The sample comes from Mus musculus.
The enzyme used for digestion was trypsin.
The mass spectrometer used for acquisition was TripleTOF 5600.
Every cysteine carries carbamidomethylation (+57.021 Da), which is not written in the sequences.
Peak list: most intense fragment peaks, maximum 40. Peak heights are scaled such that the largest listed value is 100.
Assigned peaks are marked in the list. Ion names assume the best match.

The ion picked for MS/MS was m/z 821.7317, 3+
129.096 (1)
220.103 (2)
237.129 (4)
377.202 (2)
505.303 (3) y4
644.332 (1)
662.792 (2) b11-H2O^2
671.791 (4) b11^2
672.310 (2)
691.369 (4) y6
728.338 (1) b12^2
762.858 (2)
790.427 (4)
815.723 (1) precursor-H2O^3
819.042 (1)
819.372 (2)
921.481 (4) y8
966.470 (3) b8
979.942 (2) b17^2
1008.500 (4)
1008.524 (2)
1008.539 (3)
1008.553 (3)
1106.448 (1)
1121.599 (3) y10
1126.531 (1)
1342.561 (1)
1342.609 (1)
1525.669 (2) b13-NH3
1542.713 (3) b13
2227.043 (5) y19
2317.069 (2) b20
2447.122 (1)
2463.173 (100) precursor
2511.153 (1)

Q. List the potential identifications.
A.
1. VHTVRDEECSELSMVADKTEK (very strong)

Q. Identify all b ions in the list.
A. b8, b11, b12, b13, b17 and b20.

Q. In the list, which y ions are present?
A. y4, y6, y8, y10 and y19.

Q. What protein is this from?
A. Major urinary protein 17 (Mup17, B5X0G2), residues 74 to 94; it is shared, with other genes numbering 4.